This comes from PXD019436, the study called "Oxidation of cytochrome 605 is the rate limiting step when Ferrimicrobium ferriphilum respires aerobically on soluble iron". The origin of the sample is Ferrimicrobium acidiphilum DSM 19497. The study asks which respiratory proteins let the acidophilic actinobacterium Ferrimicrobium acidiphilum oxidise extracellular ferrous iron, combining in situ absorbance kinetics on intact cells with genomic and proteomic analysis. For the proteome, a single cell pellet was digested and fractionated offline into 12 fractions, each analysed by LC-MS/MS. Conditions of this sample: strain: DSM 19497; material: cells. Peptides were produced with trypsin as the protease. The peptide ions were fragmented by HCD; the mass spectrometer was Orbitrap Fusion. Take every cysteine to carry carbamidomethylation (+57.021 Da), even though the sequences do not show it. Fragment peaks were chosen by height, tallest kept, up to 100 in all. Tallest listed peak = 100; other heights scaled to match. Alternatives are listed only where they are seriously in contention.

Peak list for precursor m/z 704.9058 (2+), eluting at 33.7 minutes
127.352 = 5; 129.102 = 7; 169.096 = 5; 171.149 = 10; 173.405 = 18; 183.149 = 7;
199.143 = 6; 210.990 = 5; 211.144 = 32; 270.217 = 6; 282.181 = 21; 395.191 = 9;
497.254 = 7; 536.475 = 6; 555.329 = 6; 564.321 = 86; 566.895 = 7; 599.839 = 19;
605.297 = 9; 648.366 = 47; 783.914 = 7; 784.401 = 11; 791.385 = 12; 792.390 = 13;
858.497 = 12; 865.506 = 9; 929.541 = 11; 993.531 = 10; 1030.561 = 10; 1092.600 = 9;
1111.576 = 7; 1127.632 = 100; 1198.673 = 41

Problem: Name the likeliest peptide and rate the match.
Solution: LPAPTAEALEVVAK
Confidence: 99%

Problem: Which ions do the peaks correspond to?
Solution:
y1-H2O: 129.10
int PA: 169.10
int VV-CO: 171.15
a2: 183.15
int VV: 199.14
b2: 211.14
b3: 282.18
y11 2+: 564.32
y12 2+: 599.84
y13 2+: 648.37
y8: 858.50
y9: 929.54
b10: 993.53
b11: 1092.60
y11: 1127.63
y12: 1198.67

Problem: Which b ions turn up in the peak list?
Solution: b2, b3, b10 and b11.